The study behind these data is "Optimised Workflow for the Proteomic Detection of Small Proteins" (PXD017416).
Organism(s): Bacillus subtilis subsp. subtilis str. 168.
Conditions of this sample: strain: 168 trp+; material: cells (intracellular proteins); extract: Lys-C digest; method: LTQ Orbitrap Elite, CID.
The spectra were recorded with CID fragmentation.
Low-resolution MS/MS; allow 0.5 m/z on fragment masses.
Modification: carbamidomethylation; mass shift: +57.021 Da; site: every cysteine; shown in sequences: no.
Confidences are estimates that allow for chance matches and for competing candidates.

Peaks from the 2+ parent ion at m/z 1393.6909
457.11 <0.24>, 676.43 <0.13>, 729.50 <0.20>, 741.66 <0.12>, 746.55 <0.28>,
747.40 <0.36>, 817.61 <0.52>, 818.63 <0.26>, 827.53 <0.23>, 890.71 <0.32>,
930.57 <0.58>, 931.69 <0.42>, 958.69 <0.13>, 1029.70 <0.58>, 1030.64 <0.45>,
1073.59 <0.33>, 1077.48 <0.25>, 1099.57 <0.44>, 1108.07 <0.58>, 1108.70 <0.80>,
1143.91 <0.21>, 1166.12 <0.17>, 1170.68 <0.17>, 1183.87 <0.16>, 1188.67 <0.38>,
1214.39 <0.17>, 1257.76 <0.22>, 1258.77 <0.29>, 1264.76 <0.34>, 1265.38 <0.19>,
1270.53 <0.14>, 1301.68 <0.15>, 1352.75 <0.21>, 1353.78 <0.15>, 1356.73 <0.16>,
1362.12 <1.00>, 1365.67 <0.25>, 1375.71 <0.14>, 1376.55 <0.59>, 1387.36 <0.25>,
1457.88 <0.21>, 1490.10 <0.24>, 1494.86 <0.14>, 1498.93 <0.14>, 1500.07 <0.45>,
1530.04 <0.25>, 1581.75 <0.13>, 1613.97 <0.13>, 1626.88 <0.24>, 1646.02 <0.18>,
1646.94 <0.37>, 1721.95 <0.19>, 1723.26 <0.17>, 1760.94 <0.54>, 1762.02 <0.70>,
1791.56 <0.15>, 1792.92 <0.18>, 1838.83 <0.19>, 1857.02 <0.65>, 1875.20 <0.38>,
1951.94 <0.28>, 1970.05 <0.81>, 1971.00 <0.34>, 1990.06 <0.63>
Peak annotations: 746.55: y7, 817.61: y8 +A, 930.57: y9 +L, 1029.70: y10 +V, 1257.76: y12 +DL, 1498.93: y14 +LQ, 1646.02: y15 +M(+15.99), 1760.94: y16 +D, 1108.07: y20²⁺, 1264.76: y23²⁺ +VVD, 457.11: b4, 1857.02: b16, 1970.05: b17 +L, 729.50: y7-NH3, 1270.53: b11-H2O, 1626.88: b14-H2O, 1838.83: b16-H2O, 1951.94: b17-H2O, 818.63: y8 iso1, 931.69: y9 iso1, 1030.64: y10 iso1, 1762.02: y16 iso1, 1971.00: b17 iso1
Call: EEVVDPEDIDM(+15.99)LQDLVLAATNEALK
Confidence: fairly high, 90%
Modified residues: oxidation on M11
Elemental formula: C119H196N28O46S
Calculated monoisotopic mass: 2785.3579 Da
Bond coverage: 11 of 24
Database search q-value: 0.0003
Source protein: Nucleoid-associated protein YaaK (yaaK, P24281)
Residues: 60-84
Taxon: Bacillus subtilis
Neutral mass: 2785.367 Da
Residues the ladder does not order: P6-I9, L12-Q13, D14-L15, A19-K25